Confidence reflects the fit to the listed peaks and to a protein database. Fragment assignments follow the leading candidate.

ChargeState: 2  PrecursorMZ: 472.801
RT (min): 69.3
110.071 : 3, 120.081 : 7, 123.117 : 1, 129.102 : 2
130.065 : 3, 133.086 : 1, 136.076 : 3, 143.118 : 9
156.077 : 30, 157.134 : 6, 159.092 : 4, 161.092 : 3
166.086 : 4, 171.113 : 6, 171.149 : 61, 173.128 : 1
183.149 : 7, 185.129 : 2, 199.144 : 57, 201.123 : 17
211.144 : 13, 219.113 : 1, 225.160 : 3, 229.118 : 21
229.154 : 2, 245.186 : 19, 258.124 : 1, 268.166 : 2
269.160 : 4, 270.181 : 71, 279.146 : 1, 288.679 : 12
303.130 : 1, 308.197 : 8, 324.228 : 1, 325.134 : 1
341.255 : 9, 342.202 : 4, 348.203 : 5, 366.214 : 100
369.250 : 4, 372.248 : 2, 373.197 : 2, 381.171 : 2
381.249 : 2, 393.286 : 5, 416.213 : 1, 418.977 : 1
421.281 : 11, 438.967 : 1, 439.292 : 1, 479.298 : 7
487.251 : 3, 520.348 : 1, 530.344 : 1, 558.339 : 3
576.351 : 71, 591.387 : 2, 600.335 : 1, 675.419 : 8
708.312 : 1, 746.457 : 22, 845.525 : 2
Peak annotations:
m/z 110.07: immonium H
m/z 143.12: VA-CO internal
m/z 156.08: y1
m/z 171.11: VA internal
m/z 171.15: a2
m/z 183.15: PL-CO internal
m/z 199.14: b2
m/z 211.14: PL internal
m/z 268.17: AVP internal
m/z 269.16: y2
m/z 270.18: b3
m/z 288.68: y5^2
m/z 308.20: PLP internal
m/z 324.23: LPL internal
m/z 341.26: a4
m/z 348.20: y3-H2O
m/z 366.21: y3
m/z 369.25: b4
m/z 381.25: AVPL internal
m/z 421.28: PLPL internal
m/z 479.30: y4
m/z 576.35: y5
m/z 675.42: y6
m/z 746.46: y7
m/z 845.53: y8
Sequence: VVAVPLPLH
Reliability: 0.99
Theoretical neutral mass: 943.5855 Da
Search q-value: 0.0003
From protein: Alpha-2-HS-glycoprotein (AHSG, P12763)
Species: Bos taurus
Stretches of unproven order: none

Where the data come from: Biological source: Homo sapiens. Sample details: extract: HLA-I bound peptides (immunoprecipitation). No digest: the peptides were measured without adding a protease. These are HCD spectra acquired on Orbitrap Fusion Lumos.